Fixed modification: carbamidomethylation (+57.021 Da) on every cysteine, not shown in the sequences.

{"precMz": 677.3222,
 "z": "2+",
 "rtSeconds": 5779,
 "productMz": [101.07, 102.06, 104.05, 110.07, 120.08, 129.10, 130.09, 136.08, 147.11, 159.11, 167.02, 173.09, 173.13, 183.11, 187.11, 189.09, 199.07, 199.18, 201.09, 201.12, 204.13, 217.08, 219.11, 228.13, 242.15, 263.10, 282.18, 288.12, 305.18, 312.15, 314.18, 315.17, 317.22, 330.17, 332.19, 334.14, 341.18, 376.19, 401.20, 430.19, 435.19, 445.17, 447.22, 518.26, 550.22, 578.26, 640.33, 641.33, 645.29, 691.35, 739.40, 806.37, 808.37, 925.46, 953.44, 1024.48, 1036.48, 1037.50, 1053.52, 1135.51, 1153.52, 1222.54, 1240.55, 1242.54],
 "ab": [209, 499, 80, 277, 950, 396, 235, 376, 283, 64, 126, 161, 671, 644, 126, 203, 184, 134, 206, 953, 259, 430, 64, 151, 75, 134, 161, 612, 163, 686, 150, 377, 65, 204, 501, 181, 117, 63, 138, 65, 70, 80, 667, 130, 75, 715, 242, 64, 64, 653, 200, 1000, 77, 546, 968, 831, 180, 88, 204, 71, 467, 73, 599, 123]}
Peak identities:
ion	m/z
y1	147.11
y2	204.13
y3	332.19
y4	447.22
y5	578.26
y6	691.35
y7	806.37
y8	953.44
y9	1024.48
y10	1153.52
y11	1240.55
b2	201.12
b3	330.17
b4	401.20
y1-H2O	129.10
y1-NH3	130.09
y2-NH3	187.11
y3-H2O	314.18
y3-NH3	315.17
y4-NH3	430.19
y10-H2O	1135.51
y11-H2O	1222.54
b2-H2O	183.11
b3-H2O	312.15
b6-H2O	645.29
a2	173.13
int(EA-CO)	173.09
int(SE-CO)	189.09
int(SE-H2O)	199.07
int(EA)	201.09
int(SE)	217.08
int(AF)	219.11
int(FD)	263.10
int(SEA)	288.12
int(AFD)	334.14
int(FDL)	376.19
int(SEAF)	435.19
imm. Q	101.07
imm. E	102.06
imm. M	104.05
imm. F	120.08
Top hit: ISEAFDLMN[+0.9840]QGK [high]
PTMs: deamidation on N9 | Explained intensity: 81% | Bonds covered: 11 of 11 | Order taken from the database: none

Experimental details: The sample comes from Homo sapiens. Conditions of this sample: method: Q Exactive, LC-MS/MS. Protease: trypsin. Fragmentation used: HCD.